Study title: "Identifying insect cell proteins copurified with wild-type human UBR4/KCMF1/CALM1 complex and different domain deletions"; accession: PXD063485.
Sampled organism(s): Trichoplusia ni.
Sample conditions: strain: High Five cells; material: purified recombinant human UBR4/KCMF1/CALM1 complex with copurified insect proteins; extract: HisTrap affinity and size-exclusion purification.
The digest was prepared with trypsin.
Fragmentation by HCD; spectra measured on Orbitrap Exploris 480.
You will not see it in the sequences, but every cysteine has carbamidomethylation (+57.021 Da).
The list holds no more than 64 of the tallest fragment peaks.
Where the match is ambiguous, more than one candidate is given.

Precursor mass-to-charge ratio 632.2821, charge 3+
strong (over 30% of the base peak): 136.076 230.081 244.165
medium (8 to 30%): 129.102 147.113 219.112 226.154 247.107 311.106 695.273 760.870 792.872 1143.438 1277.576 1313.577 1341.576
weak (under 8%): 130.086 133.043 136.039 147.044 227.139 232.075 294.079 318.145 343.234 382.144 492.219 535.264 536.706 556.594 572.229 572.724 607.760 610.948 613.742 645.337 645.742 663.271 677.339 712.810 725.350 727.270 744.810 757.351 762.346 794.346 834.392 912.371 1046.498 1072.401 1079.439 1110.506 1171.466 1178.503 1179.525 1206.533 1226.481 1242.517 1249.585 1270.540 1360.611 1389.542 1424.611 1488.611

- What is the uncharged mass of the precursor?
  1893.824 Da. Working: subtract the proton mass 1.00728 from the m/z, then multiply by 3.

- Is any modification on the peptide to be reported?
  Yes, the peptide has oxidation on M2 and oxidation on M6.

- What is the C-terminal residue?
  K, lysine.

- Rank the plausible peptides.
  YM[Oxidation]ACCM[Oxidation]LYRGDVVPK - 99%

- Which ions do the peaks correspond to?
  129.102 is y_1-H2O | 130.086 is y_1-NH3 | 133.043 is imm. C(cam) | 136.076 is imm. Y | 147.113 is y_1 | 226.154 is y_2-H2O | 227.139 is y_2-NH3 | 232.075 is int AC | 244.165 is y_2 | 247.107 is b_2-CH4SO | 311.106 is b_2 | 318.145 is b_3-CH4SO | 343.234 is y_3 | 382.144 is b_3 | 492.219 is int YRGD | 610.948 is precursor-CH4SO+++ | 645.337 is y_11-CH4SO++ | 677.339 is y_11++ | 725.350 is y_12-CH4SO++ | 727.270 is b_11++ | 757.351 is y_12++ | 760.870 is y_13-CH4SO++ | 792.872 is y_13++ | 1389.542 is b_11-CH4SO | 1488.611 is b_12-CH4SO